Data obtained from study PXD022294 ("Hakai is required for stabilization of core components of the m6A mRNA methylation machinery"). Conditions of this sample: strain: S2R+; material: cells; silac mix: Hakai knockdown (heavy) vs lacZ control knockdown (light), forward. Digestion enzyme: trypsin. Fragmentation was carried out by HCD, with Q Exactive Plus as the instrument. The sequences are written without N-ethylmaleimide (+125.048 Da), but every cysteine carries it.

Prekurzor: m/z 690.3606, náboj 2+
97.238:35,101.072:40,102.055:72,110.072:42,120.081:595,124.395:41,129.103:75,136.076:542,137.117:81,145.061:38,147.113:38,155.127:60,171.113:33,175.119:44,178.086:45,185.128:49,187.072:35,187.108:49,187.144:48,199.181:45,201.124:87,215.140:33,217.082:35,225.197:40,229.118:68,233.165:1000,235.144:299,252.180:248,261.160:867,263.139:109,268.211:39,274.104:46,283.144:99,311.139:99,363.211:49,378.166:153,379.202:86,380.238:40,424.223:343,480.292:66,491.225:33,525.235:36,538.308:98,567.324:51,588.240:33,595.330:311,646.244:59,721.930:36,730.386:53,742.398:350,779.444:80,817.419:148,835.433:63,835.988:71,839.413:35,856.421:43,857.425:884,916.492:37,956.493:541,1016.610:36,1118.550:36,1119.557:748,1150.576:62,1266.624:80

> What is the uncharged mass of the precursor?
Applying (m/z − 1.00728) × 2 yields 1378.707 Da.

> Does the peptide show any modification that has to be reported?
Yes (a heavy SILAC label on K12).

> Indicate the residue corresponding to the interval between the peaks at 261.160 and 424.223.
Taking the difference yields 163.063, in agreement with tyrosine (Y), residue mass 163.063.

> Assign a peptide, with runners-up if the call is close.
LFYVDFGGTQPK(+8.01) - confident

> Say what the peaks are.
- 101.07: Imm-Q
- 120.08: Imm-F
- 136.08: Imm-Y
- 137.12: y1-H2O
- 155.13: y1
- 233.17: a2
- 235.14: int. YV-CO
- 252.18: y2
- 261.16: b2
- 263.14: int. YV
- 283.14: int. FY-CO
- 311.14: int. FY
- 363.21: y3-NH3
- 378.17: int. YVD
- 380.24: y3
- 424.22: b3
- 525.24: int. FYVD
- 538.31: y5
- 595.33: y6
- 742.40: y7
- 839.41: y8-H2O
- 857.43: y8
- 956.49: y9
- 1119.56: y10
- 1266.62: y11